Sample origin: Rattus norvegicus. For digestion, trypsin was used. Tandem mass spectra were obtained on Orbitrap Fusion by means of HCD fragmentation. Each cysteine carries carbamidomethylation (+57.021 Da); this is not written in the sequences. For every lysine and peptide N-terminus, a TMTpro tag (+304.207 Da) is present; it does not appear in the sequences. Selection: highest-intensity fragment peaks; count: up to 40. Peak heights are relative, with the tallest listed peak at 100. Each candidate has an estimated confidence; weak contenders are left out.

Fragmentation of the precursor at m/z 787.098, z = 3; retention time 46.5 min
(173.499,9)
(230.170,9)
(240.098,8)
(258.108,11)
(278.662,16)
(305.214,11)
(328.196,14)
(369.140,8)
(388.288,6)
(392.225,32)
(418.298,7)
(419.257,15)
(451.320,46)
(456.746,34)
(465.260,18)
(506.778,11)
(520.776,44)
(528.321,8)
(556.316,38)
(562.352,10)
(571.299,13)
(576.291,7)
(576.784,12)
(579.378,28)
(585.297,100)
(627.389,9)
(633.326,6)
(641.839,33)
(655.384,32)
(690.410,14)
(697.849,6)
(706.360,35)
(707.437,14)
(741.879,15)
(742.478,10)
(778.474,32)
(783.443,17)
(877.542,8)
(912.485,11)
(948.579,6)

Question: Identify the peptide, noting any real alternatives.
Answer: {"NHVQEQELEAVAQQK": 0.99}

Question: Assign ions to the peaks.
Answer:
240.10: QE-H2O internal
258.11: QE internal
278.66: b2(2+)
305.21: whole tag
328.20: b3(2+)
392.23: b4(2+)
419.26: b1
451.32: y1
456.75: b5(2+)
520.78: b6(2+)
528.32: a2
556.32: b2
562.35: y2-NH3
576.29: b7-H2O(2+)
576.78: b7-NH3(2+)
579.38: y2
585.30: b7(2+)
627.39: a3
633.33: b8-NH3(2+)
641.84: b8(2+)
655.38: b3
690.41: y3-NH3
697.85: b9-NH3(2+)
706.36: b9(2+)
707.44: y3
741.88: b10(2+)
778.47: y4
783.44: b4
877.54: y5
912.49: b5
948.58: y6

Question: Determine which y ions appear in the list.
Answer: y1, y2, y3, y4, y5 and y6.

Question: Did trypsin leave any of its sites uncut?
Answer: No.